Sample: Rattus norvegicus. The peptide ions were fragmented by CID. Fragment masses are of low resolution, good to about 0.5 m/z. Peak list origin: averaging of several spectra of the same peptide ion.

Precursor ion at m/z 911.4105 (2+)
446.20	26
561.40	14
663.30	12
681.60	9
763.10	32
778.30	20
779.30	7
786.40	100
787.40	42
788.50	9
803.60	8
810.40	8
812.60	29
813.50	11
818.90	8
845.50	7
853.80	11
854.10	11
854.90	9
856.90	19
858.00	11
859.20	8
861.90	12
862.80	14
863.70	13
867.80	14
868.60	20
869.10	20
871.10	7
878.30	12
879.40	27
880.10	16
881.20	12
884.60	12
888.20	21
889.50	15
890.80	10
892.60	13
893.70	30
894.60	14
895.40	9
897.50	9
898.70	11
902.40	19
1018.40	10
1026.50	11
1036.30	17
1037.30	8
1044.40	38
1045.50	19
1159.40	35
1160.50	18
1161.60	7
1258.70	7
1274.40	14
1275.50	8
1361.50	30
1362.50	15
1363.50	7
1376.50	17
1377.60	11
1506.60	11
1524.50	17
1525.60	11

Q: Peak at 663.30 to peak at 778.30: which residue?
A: The residue mass of aspartate (D) is 115.03, which matches the gap of 115.00.

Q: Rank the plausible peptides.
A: PTVYSDDEEPKDEAAR (99%)

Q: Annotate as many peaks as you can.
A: 446.20 = y4+, 786.40 = y7+ +PKD, 1044.40 = y9+ +EE, 1159.40 = y10+ +D, 1274.40 = y11+ +D, 1361.50 = y12+ +S, 1524.50 = y13+ +Y, 763.10 = y13++, 862.80 = y15++ +TV, 663.30 = b6+, 778.30 = b7+ +D, 1036.30 = b9+ +EE, 1376.50 = b12+ +PKD, 1506.60 = y13-H2O+, 1018.40 = b9-H2O+, 902.40 = parent-H2O++, 779.30 = b7+ isotope, 787.40 = y7+ isotope, 1037.30 = b9+ isotope, 1045.50 = y9+ isotope, 1160.50 = y10+ isotope, 1275.50 = y11+ isotope, 1362.50 = y12+ isotope, 1377.60 = b12+ isotope, 1525.60 = y13+ isotope

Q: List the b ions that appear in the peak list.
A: b6, b7, b9 and b12.